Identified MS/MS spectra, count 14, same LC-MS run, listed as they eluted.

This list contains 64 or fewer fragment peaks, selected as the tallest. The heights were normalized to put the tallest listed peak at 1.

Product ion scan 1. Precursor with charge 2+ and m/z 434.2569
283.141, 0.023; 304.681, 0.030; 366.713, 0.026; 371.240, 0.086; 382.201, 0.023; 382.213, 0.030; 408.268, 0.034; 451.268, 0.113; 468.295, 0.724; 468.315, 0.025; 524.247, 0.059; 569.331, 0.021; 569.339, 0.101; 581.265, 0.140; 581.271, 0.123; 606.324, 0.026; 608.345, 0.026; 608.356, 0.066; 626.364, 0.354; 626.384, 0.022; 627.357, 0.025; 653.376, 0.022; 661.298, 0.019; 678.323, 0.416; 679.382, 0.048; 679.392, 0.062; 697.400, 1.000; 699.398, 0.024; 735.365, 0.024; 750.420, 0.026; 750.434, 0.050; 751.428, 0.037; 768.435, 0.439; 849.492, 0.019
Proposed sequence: VAAGTPPVR (confidence 0.99)
Calculated monoisotopic mass: 866.4974 Da
Precursor error: +2.1 ppm
Cleavages seen: 6 of 8
Observed mass: 866.499 Da
Fragment matches:
y7	697.400
y4	468.295
y8	768.435
y6	626.364
y4-NH3	451.268
y5	569.339
y3	371.240
y6-H2O	608.356
y7-H2O	679.392
y6-H2O++	304.681
b5-H2O	382.213
y8-H2O	750.420

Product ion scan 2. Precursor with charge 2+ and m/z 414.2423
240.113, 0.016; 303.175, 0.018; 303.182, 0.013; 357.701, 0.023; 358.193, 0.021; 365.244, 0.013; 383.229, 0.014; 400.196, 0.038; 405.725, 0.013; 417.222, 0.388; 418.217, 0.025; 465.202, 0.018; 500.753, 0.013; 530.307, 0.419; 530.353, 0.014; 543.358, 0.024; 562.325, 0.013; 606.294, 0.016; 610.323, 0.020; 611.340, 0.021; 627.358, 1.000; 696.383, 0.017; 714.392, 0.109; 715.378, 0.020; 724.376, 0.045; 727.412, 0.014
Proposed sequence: LSPINQR (confidence 0.99)
Calculated monoisotopic mass: 826.4661 Da
Precursor error: +4.8 ppm
Cleavages seen: 5 of 6
Observed mass: 826.470 Da
Fragment matches:
y5	627.358
y4	530.307
y3	417.222
y6	714.392
y3-NH3	400.196
y6++	357.701
y2	303.175
y6-H2O	696.383
prec-NH3++	405.725

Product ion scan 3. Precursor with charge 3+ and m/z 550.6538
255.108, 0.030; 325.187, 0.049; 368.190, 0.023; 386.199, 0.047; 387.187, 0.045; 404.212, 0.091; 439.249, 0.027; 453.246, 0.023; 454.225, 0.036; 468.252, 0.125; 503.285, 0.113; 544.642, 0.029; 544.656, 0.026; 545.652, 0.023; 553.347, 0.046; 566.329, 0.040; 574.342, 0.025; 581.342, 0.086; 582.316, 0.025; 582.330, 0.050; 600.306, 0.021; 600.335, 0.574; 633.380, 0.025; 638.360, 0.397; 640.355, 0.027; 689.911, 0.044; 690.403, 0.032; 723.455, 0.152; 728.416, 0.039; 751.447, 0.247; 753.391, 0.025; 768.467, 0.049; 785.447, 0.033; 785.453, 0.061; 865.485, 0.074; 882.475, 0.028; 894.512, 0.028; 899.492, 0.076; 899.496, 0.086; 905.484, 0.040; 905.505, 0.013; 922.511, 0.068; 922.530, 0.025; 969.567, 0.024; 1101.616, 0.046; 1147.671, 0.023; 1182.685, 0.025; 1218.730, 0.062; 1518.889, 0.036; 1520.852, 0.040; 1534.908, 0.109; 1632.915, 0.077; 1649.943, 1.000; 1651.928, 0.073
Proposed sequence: DRPVLGLNGKPVQEK (confidence 0.99)
Calculated monoisotopic mass: 1648.9261 Da
Precursor error: +8.2 ppm
Cleavages seen: 11 of 14
Observed mass: 1648.940 Da
Fragment matches:
prec	1649.943
y5	600.335
b6	638.360
b7	751.447
a7	723.455
b4	468.252
y4	503.285
y14	1534.908
y3	404.212
b5	581.342
y8	899.496
b8	865.485
b9	922.511
y7	785.453
y5-H2O	582.330
int PVQ	325.187
y3-H2O	386.199
a5	553.347
y3-NH3	387.187
y13++	689.911
b9-NH3	905.484
y6	728.416
b2-NH3	255.108
prec-H2O+++	544.642
a9	894.512
y8-NH3	882.475
b11++	574.342
y11	1182.685
b11	1147.671
b9-NH3++	453.246

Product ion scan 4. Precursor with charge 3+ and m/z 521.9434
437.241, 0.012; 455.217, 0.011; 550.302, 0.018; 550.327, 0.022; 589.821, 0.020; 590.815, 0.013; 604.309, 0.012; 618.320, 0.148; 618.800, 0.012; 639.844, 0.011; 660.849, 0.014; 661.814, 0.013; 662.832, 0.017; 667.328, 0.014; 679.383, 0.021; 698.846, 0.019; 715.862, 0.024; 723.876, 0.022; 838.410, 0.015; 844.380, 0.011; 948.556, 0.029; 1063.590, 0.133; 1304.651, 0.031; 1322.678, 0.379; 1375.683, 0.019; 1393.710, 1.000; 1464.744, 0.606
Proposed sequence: VAASGDDRLELVYR (confidence 0.99)
Calculated monoisotopic mass: 1562.8053 Da
Precursor error: +2.0 ppm
Cleavages seen: 9 of 13
Observed mass: 1562.808 Da
Fragment matches:
y12	1393.710
y13	1464.744
y11	1322.678
y10++	618.320
y8	1063.590
y11-H2O	1304.651
y7	948.556
y4	550.327
y13-H2O++	723.876
y5	679.383
y9++	589.821
y12-H2O	1375.683

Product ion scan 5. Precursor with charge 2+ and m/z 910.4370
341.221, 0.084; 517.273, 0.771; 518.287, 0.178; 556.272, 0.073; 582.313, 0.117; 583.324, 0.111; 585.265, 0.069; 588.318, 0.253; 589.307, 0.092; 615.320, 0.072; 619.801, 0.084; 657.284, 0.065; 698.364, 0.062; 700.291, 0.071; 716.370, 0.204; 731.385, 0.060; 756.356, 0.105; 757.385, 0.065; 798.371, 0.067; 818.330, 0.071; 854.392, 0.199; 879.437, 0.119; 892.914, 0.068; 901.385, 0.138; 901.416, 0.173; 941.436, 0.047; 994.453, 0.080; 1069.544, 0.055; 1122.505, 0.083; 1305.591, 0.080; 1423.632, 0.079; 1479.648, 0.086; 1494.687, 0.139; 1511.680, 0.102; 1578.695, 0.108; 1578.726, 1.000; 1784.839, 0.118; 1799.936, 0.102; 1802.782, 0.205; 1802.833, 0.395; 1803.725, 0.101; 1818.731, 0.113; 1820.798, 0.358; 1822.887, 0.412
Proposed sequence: IQVGNADQDYQAPSWK (confidence 0.99)
Calculated monoisotopic mass: 1818.8537 Da
Precursor error: +3.2 ppm
Cleavages seen: 9 of 15
Observed mass: 1818.859 Da
Fragment matches:
y14	1578.726
y4	517.273
y5	588.318
y6	716.370
prec-H2O++	901.416
y7	879.437
b6	583.324
y13	1479.648
b3	341.221
y9	1122.505
y8	994.453
y6-H2O	698.364
b9	941.436

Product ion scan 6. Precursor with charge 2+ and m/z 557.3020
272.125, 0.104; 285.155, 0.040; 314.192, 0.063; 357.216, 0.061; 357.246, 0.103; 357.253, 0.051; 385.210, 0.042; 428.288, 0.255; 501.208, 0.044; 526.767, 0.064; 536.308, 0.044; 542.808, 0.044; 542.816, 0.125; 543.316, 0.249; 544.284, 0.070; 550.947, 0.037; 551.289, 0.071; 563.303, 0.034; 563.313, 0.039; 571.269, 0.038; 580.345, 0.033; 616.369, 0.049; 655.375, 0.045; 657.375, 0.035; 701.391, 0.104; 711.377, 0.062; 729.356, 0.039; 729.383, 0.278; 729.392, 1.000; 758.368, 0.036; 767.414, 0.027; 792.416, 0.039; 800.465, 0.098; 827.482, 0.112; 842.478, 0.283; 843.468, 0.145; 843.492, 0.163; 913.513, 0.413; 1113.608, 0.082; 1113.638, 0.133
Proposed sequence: AEAIWDAPLK (confidence 0.99)
Calculated monoisotopic mass: 1112.5866 Da
Precursor error: +2.5 ppm
Cleavages seen: 6 of 9
Observed mass: 1112.589 Da
Fragment matches:
y6	729.392
y8	913.513
y7	842.478
y4	428.288
y5	543.316
b3	272.125
y3	357.246
y6-H2O	711.377
a4	357.216
b4	385.210

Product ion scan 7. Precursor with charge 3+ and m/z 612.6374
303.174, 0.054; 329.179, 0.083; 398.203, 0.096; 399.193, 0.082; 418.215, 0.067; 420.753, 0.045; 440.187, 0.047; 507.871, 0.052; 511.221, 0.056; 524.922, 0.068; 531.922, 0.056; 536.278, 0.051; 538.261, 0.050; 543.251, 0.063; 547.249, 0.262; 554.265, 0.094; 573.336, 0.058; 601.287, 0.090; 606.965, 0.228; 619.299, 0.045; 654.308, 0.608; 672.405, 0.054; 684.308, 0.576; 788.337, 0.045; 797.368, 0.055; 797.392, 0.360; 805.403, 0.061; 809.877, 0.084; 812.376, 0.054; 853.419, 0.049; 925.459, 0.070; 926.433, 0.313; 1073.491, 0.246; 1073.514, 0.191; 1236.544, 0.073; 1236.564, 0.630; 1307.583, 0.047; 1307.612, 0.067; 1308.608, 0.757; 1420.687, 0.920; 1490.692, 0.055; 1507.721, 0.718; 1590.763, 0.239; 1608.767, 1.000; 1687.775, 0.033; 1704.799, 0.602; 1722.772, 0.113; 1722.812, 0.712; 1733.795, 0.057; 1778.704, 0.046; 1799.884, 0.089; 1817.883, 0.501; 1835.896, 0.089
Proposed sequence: LNTSLAYFEIHEENR (confidence 0.99)
Calculated monoisotopic mass: 1834.8850 Da
Precursor error: +2.9 ppm
Cleavages seen: 10 of 14
Observed mass: 1834.890 Da
Fragment matches:
y13	1608.767
y11	1420.687
y12	1507.721
y14	1722.812
y9	1236.564
y10++	654.308
y14-H2O	1704.799
y5	684.308
y6	797.392
y7	926.433
y4	547.249
y13-H2O	1590.763
prec-NH3+++	606.965
b4-H2O	398.203
prec	1835.896
b3	329.179
y10	1307.612
int AYFE	511.221
y12-NH3	1490.692

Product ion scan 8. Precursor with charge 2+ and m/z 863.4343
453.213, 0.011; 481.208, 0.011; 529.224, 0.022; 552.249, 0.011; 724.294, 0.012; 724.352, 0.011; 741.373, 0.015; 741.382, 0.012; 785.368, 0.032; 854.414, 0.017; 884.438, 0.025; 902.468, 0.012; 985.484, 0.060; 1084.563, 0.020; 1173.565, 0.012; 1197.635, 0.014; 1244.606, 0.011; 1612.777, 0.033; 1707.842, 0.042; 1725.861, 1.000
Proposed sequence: IGENDLVTVSEHAWR (confidence 0.90)
Calculated monoisotopic mass: 1724.8482 Da
Precursor error: +3.4 ppm
Cleavages seen: 6 of 14
Observed mass: 1724.854 Da
Fragment matches:
prec	1725.861
y8	985.484
y14	1612.777
y6	785.368
y7	884.438
b5	529.224
y9	1084.563
prec-H2O++	854.414
b7	741.373
y10	1197.635
b7-NH3	724.352

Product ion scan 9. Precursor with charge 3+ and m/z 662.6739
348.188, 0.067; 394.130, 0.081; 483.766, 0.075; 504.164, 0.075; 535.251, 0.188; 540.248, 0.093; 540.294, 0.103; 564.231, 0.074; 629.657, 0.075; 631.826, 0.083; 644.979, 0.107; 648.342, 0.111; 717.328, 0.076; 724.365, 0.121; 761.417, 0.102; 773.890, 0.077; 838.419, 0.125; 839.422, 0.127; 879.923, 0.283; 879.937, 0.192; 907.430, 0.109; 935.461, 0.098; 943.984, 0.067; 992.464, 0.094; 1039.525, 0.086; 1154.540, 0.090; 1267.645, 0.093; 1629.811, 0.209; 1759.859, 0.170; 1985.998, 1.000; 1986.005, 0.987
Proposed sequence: VKENSYADIKNLADFMK (confidence 0.99)
Calculated monoisotopic mass: 1984.9928 Da
Precursor error: +3.6 ppm
Cleavages seen: 8 of 16
Observed mass: 1985.000 Da
Fragment matches:
prec	1986.005
y15++	879.923
y14	1629.811
y7 isotope	839.422
y7	838.419
y6	724.365
b8	907.430
y9++	540.294
y16-NH3++	935.461
y4	540.248
b11++	631.826
y8++	483.766
y16+++	629.657
y16++	943.984
Likely interfering peptide: AVDDYLIC[Carbamidomethyl]LDK (2+), giving b5 564.231, y5 648.342, y8 1039.525, y9 1154.540

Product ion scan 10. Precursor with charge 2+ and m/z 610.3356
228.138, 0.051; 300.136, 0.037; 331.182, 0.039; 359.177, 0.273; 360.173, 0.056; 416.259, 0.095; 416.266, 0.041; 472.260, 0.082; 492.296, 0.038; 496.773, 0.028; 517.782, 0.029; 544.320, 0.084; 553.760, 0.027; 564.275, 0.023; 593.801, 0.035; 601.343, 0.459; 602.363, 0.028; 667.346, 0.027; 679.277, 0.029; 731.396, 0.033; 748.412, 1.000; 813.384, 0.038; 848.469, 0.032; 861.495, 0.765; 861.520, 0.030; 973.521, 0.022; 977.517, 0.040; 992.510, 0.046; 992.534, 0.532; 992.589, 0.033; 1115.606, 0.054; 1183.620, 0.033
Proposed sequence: NLMIFGQGAIR (confidence 0.99)
Calculated monoisotopic mass: 1218.6543 Da
Precursor error: +1.9 ppm
Cleavages seen: 6 of 10
Observed mass: 1218.657 Da
Fragment matches:
y7	748.412
y8	861.495
y9	992.534
y6	601.343
b3	359.177
y4	416.259
y5	544.320
b4	472.260
b2	228.138
a3	331.182
y7-NH3	731.396
y9++	496.773

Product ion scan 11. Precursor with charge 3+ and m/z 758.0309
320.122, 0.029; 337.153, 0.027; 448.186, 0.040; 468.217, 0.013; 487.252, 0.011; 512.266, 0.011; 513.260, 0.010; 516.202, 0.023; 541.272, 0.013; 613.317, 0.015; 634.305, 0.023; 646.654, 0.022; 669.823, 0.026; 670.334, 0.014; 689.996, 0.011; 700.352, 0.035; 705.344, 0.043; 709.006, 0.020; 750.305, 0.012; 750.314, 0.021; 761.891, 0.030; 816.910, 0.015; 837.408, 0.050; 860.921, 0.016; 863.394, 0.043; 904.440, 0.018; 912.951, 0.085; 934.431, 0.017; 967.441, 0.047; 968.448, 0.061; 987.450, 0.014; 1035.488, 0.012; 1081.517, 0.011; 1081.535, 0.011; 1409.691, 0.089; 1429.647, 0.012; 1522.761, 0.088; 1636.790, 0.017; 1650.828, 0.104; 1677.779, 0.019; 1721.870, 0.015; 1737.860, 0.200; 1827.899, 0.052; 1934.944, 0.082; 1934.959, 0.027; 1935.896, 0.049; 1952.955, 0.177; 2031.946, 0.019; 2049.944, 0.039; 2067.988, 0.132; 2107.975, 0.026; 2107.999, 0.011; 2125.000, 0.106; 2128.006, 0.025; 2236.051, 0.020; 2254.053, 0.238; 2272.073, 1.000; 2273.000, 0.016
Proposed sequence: FGDQSAQIAAW[Oxidation]IMHSTPMHK (confidence 0.95)
Calculated monoisotopic mass: 2271.0565 Da
Precursor error: +6.3 ppm
Cleavages seen: 11 of 19
Observed mass: 2271.071 Da
Fragment matches:
prec	2272.073
y15	1737.860
y17	1952.955
y18	2067.988
y19	2125.000
y16++	912.951
y17-H2O	1934.944
y8	968.448
y7	837.408
b4	448.186
y18-H2O	2049.944
y6	700.352
b3	320.122
b19-H2O	2107.975
y19+++	709.006
y16-NH3++	904.440
y15-NH3++	860.921
y5	613.317
y9++	541.272
y4	512.266
y9	1081.535
y18+++	689.996

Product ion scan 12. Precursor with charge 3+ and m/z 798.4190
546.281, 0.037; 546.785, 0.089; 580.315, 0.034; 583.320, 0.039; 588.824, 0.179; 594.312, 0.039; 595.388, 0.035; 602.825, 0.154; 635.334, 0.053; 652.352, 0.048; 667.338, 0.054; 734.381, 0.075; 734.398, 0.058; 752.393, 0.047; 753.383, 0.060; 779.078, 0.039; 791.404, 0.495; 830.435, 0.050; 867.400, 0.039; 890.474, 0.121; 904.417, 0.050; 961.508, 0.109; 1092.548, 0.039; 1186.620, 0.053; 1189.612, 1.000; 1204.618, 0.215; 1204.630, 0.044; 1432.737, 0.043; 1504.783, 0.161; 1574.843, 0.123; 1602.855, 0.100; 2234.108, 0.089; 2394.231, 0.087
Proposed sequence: GFKPTQFLDGLPMAVGVYNNPK (confidence 0.90)
Calculated monoisotopic mass: 2392.2249 Da
Precursor error: +4.3 ppm
Cleavages seen: 7 of 21
Observed mass: 2392.235 Da
Fragment matches:
y11	1189.612
y7	791.404
b11++	602.825
a15	1574.843
y8	890.474
y9	961.508
b15	1602.855
y10++	546.785
y6	734.381
b11-H2O	1186.620
b16++	830.435
b14++	752.393
b11	1204.630
b13	1432.737
y10	1092.548
b11-NH3++	594.312
b10++	546.281

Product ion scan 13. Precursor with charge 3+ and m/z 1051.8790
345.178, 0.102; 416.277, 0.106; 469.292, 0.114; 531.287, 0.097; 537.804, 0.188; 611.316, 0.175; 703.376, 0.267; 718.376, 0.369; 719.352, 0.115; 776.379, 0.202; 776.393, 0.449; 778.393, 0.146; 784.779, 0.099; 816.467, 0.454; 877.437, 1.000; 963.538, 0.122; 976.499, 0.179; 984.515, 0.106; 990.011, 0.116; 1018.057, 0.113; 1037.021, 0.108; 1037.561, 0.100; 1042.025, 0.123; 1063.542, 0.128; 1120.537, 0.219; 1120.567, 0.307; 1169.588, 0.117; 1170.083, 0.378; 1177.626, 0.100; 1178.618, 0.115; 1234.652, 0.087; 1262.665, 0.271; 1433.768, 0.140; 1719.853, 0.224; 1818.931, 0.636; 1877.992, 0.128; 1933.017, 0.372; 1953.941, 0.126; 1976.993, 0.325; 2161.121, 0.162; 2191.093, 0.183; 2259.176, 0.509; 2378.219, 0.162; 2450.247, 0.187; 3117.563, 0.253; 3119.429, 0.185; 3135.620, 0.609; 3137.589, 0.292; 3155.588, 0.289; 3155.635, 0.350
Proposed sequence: LQVQYALFDVGTEQQVLTGSVTGSTDQLR (confidence 0.99)
Calculated monoisotopic mass: 3152.5990 Da
Precursor error: +5.1 ppm
Cleavages seen: 14 of 28
Observed mass: 3152.615 Da
Fragment matches:
y8	877.437
y17	1818.931
b21-H2O	2259.176
b7	816.467
y7	776.393
b17	1933.017
y19	1976.993
y11	1120.567
b6	703.376
y21	2191.093
y9	976.499
y12++	611.316
b20-NH3	2161.121
b22	2378.219
y14	1433.768
y10	1063.542
b8	963.538
y22++	1169.588
int TGSV	345.178
b10	1177.626
y4	531.287
b11	1234.652

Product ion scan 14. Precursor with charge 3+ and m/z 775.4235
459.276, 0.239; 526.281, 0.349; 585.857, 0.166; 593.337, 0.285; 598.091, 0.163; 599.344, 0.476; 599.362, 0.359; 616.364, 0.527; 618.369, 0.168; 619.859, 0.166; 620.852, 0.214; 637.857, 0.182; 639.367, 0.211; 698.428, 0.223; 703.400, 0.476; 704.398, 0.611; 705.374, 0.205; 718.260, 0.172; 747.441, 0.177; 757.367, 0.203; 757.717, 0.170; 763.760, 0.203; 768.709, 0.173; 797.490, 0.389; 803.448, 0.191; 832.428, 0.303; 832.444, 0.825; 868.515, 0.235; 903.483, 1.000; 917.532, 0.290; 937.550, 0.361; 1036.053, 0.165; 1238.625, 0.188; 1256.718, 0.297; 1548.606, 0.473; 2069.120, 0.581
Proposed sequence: FAPLGIFGLVASTFAESGVEALK (confidence 0.90)
Calculated monoisotopic mass: 2323.2464 Da
Precursor error: +1.0 ppm
Cleavages seen: 7 of 22
Observed mass: 2323.249 Da
Fragment matches:
y9	903.483
y8	832.444
y6	616.364
y6-NH3	599.344
y7	703.400
b6	599.362
b13-H2O	1256.718
b8	803.448
y12	1238.625

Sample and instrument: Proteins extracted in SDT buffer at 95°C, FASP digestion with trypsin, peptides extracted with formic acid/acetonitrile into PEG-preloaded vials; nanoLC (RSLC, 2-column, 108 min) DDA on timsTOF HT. Proteins were digested with trypsin. What were the spectra measured on? timsTOF HT.